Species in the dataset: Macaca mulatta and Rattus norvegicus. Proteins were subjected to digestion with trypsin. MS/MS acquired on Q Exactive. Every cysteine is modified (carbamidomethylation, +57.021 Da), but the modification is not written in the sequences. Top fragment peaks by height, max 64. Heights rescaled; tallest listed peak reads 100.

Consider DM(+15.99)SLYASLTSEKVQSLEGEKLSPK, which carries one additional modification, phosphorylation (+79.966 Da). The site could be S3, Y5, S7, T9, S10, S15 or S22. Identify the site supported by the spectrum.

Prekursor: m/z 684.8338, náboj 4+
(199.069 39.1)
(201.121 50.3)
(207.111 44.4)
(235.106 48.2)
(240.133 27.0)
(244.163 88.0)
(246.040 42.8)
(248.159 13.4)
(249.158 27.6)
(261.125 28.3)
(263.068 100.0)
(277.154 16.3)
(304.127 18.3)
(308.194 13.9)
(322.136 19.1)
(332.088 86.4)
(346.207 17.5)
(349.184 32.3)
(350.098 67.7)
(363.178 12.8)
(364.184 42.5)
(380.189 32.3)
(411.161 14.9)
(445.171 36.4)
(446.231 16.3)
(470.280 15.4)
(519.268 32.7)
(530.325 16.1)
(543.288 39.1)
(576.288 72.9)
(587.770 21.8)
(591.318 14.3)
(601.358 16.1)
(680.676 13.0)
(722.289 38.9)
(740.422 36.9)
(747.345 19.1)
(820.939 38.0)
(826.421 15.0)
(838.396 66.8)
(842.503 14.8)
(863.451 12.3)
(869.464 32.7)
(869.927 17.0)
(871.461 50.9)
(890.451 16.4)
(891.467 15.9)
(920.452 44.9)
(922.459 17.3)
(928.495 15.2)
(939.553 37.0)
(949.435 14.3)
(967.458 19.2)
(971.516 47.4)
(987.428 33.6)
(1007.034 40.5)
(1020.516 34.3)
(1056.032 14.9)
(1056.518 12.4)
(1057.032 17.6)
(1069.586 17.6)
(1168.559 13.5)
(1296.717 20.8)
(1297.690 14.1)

The peptide is DM(+15.99)SLYASLTSEKVQSLEGEKLS(+79.97)PK; the site is S22. The assignment to S22 agrees with y3 at 411.161, y7 at 838.396 and y8 at 967.458, while the assignment to S15 does not. A fit to y14^2 at 826.421, y7 at 838.396 and y8 at 967.458 is obtained with S22 and not with S10. A fit to y7 at 838.396, y15^2 at 869.927 and y8 at 967.458 is obtained with S22 and not with T9.

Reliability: near certain, 99%
Interpreted peaks: 244.163 -> y2 +PK; 411.161 -> y3 +S(+79.97); 838.396 -> y7; 967.458 -> y8 +E; 826.421 -> y14^2; 869.927 -> y15^2 +S; 920.452 -> y16^2 +T; 1020.516 -> y18^2 +SL; 680.676 -> y18^3; 1056.032 -> y19^2 +A; 263.068 -> b2 +DM(+15.99); 350.098 -> b3 +S; 740.422 -> y7-H3PO4; 869.464 -> y8-H3PO4; 949.435 -> y8-H2O; 1069.586 -> y10-H3PO4; 1296.717 -> y12-H3PO4; 820.939 -> y15-H3PO4^2; 871.461 -> y16-H3PO4^2; 971.516 -> y18-H3PO4^2; 1007.034 -> y19-H3PO4^2; 199.069 -> b2-CH4SO; 332.088 -> b3-H2O; 445.171 -> b4-H2O; 201.121 -> internal SL; 207.111 -> internal YA-CO; 235.106 -> internal YA; 249.158 -> internal LY-CO; 277.154 -> internal LY; 304.127 -> internal YAS-H2O; 322.136 -> internal YAS; 364.184 -> internal SLY